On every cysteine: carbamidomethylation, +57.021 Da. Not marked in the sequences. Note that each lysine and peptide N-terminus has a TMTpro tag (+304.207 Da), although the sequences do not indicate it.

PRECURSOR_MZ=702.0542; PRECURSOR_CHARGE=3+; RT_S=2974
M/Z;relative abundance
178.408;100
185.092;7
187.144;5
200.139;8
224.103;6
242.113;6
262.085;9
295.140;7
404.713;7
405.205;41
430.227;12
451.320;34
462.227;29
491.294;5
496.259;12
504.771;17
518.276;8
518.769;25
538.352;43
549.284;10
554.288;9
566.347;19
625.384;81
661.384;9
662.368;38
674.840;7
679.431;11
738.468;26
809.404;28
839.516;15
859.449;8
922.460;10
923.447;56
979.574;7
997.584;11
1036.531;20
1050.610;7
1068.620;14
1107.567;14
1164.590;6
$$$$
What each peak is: 262.09 -> internal-M(+15.99)N; 451.32 -> y(1); 538.35 -> y(2); 549.28 -> b(2); 625.38 -> y(3); 662.37 -> b(3); 738.47 -> y(4); 809.40 -> b(4); 839.52 -> y(5); 859.45 -> b(5)-CH4SO; 923.45 -> b(5); 979.57 -> y(7)-H2O; 997.58 -> y(7); 1036.53 -> b(6); 1050.61 -> y(8)-H2O; 1068.62 -> y(8); 1107.57 -> b(7); 1164.59 -> b(8)
Call: Q(+0.98)DLM(+15.99)NIAGTTLSSK, probability 98%
Formula: C77[13C]14H156N18[15N]4O31S
Monoisotopic mass: 2103.1379 Da
Share of listed intensity explained: 54%
Bonds covered: 12 of 13
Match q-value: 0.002
Species: Homo sapiens
Residues whose order the peaks leave open: Q1-D2

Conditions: Taxon: Homo sapiens. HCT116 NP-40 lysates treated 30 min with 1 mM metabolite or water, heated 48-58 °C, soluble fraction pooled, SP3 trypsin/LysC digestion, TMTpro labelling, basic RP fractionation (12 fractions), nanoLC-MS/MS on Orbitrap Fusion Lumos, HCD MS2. The sample: strain: HCT116; material: cell lysate; extract: soluble fraction after 48-58 °C heat gradient; multiplexed treatments: water control, O-acetyl-ADP-ribose, ADP-ribose, nicotinamide, NAD, AMP (1 mM each). The digest was prepared with trypsin. Acquisition: HCD on Orbitrap Fusion Lumos.